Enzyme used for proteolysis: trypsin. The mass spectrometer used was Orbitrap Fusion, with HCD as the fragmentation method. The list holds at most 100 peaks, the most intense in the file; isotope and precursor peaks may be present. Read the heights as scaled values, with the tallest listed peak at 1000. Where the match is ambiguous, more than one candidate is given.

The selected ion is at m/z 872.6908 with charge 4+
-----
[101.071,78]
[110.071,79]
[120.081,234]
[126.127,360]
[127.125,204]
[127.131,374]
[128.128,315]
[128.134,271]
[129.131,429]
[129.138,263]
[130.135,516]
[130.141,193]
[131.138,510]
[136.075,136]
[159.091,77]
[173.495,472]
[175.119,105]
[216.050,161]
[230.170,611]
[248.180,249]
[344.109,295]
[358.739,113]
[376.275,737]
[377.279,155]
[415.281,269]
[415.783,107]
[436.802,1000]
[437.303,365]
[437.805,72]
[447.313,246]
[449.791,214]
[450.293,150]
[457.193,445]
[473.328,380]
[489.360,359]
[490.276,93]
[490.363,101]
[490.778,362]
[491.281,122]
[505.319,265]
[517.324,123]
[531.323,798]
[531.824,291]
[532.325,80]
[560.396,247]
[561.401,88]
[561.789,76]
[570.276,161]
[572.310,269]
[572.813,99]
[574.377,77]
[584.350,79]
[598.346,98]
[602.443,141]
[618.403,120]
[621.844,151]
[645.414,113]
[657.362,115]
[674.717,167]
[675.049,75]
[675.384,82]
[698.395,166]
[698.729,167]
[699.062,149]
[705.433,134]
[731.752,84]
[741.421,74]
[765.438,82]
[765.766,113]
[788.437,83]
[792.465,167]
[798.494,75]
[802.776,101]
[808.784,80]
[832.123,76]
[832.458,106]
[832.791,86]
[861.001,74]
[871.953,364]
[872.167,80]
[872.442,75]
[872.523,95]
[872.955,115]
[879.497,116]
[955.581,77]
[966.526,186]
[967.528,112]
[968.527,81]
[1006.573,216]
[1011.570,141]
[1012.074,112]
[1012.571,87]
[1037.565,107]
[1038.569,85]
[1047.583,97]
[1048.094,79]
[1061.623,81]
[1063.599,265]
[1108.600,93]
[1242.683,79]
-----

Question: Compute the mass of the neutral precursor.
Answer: Taking the proton mass 1.00728 off the m/z and then multiplying by 4 gives 3486.734 Da.

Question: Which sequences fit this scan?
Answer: (+229.16)-EK(+229.16)LC(+47.98)YVALDFENEM(+15.99)ATAASSSSLEK(+229.16)
ID confidence: fairly high

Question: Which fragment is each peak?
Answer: imm F = 120.081 | reporter = 126.127 | reporter = 127.125 | reporter = 127.131 | reporter = 128.128 | reporter = 128.134 | reporter = 129.131 | reporter = 129.138 | reporter = 130.135 | reporter = 130.141 | reporter = 131.138 | imm Y = 136.075 | cleaved tag = 230.170 | b2++ = 358.739 | y1+ = 376.275 | y1+ 13C = 377.279 | b3++ = 415.281 | b3++ 13C = 415.783 | b4++ = 490.778 | b4++ 13C = 491.281 | y2+ = 505.319 | b5++ = 572.310 | b5++ 13C = 572.813 | y3+ = 618.403 | b6++ = 621.844 | b7++ = 657.362 | y4+ = 705.433 | y5+ = 792.465 | y6+ = 879.497 | y7+ = 966.526 | y7+ 13C = 967.528 | y7+ 13C2 = 968.527 | y8+ = 1037.565 | y8+ 13C = 1038.569 | y9+ = 1108.600 | b6+ = 1242.683

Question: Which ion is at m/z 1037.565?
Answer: Ion: y8+. m/z: 1037.565. Corresponds to the last 8 residues (ASSSSLEK), charge 1+.

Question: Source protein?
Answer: Actin, alpha skeletal muscle (ACTA1, P68137), residues 216 to 240; the same sequence is also encoded elsewhere (other genes: 16).